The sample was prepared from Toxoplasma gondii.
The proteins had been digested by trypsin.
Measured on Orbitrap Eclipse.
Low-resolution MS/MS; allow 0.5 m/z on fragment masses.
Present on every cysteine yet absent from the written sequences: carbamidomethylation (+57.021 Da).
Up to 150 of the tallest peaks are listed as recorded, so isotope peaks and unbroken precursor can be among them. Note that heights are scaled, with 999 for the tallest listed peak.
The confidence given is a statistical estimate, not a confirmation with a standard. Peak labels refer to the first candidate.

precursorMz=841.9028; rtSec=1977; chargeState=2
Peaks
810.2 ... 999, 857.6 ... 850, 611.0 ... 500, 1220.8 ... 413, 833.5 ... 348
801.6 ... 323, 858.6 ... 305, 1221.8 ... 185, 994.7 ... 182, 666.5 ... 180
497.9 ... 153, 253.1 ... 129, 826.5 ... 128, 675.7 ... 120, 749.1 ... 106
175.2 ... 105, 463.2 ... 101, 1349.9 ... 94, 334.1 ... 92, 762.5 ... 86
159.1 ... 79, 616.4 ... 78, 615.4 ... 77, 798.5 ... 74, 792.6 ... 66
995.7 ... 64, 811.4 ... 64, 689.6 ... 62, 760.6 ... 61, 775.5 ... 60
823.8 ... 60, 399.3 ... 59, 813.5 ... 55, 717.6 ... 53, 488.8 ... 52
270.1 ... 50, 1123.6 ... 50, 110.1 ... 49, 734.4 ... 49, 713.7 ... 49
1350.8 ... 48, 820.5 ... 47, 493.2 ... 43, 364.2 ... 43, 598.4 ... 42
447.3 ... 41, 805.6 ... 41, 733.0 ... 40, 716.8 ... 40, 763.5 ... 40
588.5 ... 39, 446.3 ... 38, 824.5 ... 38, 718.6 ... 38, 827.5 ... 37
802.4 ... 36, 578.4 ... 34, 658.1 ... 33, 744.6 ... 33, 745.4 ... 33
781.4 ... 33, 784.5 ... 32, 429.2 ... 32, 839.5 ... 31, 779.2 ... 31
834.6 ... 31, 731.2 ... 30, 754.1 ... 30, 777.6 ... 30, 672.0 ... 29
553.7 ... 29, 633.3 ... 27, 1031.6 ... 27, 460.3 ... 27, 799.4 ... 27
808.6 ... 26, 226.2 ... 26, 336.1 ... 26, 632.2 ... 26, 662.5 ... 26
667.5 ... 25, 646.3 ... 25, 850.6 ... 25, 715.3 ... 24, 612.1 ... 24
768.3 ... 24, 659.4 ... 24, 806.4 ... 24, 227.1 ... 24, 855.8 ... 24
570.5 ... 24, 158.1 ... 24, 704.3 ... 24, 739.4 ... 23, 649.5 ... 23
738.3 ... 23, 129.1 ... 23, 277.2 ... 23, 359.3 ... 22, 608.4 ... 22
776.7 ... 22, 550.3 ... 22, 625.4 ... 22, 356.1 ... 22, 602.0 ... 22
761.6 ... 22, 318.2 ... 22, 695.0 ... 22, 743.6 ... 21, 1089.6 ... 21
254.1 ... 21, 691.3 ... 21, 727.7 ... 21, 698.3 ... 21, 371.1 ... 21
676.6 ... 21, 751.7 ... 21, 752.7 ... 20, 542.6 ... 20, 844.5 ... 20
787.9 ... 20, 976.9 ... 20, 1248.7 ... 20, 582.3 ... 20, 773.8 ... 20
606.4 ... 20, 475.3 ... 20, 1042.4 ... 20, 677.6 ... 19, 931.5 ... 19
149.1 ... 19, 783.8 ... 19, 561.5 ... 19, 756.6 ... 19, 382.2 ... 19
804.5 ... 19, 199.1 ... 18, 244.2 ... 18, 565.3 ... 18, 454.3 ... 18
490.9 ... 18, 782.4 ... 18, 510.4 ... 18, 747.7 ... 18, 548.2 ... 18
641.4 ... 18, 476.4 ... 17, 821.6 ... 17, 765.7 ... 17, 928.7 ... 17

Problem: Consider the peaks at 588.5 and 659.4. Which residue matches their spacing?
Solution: The gap comes to 70.9. The residue that fits is alanine (A), residue mass 71.0.

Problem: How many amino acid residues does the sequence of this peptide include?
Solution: Length: 14 residues.

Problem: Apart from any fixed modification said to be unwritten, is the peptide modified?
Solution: Yes, as follows: oxidation on M2.

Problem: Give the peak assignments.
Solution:
175.2 y1 +R
359.3 y3 +AI
460.3 y4 +T
588.5 y5 +Q
659.4 y6 +A
760.6 y7 +T
857.6 y8 +P
994.7 y9 +H
497.9 y9^2+
1123.6 y10 +E
1220.8 y11 +P
611.0 y11^2+
1349.9 y12 +E
675.7 y12^2+
749.1 y13^2+ +M[Oxidation]
334.1 b2 +WM[Oxidation]
463.2 b3 +E
826.5 b6 +PEH
570.5 y5-18
666.5 y12-18^2+
798.5 a6
761.6 y7 isotope
827.5 b6 isotope
858.6 y8 isotope
995.7 y9 isotope
1221.8 y11 isotope
1350.8 y12 isotope

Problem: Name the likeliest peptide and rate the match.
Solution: WM[Oxidation]EPEHPTAQTAIR
Est. probability: 99%

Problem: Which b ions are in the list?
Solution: b2, b3 and b6.

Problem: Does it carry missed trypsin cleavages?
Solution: None present.

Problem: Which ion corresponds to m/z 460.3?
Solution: m/z 460.3 represents y4, namely the last 4 residues (TAIR), charge 1+.